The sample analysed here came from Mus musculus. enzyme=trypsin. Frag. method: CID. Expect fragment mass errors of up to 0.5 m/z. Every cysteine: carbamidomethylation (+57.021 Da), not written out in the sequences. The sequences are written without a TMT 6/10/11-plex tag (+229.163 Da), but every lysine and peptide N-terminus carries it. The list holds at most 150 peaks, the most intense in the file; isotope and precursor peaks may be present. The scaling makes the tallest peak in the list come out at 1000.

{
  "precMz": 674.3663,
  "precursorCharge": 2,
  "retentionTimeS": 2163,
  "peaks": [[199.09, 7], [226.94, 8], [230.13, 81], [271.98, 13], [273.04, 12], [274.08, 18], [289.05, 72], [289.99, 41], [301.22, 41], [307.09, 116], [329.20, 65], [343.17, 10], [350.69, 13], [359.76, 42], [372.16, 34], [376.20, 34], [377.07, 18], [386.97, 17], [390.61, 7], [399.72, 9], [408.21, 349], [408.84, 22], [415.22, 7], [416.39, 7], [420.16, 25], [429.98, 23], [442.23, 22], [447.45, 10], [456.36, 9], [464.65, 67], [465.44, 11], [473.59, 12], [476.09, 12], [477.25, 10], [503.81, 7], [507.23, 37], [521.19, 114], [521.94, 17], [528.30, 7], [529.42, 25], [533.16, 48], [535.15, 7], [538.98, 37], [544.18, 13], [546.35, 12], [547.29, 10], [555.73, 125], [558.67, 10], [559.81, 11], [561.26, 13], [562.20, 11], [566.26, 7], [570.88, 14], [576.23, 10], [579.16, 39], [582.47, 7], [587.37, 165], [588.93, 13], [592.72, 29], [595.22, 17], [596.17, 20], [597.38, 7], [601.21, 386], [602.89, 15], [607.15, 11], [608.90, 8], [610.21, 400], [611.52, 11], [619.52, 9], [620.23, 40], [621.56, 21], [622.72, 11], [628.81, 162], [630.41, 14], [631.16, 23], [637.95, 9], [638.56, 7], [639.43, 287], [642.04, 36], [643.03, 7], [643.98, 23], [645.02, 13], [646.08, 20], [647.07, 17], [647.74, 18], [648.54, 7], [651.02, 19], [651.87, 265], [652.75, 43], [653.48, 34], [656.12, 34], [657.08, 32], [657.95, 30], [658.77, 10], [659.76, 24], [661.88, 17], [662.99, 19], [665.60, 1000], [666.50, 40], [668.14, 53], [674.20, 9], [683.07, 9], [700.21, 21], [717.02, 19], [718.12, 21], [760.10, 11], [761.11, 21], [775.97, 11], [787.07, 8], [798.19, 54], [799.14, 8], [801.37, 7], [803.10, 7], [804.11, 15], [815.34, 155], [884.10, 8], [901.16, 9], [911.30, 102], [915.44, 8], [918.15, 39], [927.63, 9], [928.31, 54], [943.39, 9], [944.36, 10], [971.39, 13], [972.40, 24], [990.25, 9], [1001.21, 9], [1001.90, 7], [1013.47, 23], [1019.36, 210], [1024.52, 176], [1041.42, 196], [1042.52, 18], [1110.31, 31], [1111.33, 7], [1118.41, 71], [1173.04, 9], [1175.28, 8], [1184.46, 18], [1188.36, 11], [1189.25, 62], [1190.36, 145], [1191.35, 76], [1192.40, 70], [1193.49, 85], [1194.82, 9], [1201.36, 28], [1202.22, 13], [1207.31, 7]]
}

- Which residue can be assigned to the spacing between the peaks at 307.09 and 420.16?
  The gap comes to 113.07. The residue that fits is leucine or isoleucine (L/I), residue mass 113.08.

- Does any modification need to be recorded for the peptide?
  No.

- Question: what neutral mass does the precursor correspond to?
  With 1.00728 as the proton mass, (m/z − 1.00728) × 2 = 1346.718 Da.

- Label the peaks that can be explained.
  307.09: y2, 420.16: y3, 533.16: y4, 1019.36: y8, 329.20: b1, 700.21: b4, 815.34: b5, 408.21: b5^2+, 928.31: b6, 1041.42: b7, 521.19: b7^2+, 601.21: b8^2+, 289.05: y2-H2O, 631.16: y5-NH3, 911.30: b6-NH3, 1024.52: b7-NH3, 301.22: a1, 665.60: parent-H2O^2+, 1042.52: b7 M+1

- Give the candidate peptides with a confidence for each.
  VTNRDIICQ (0.99)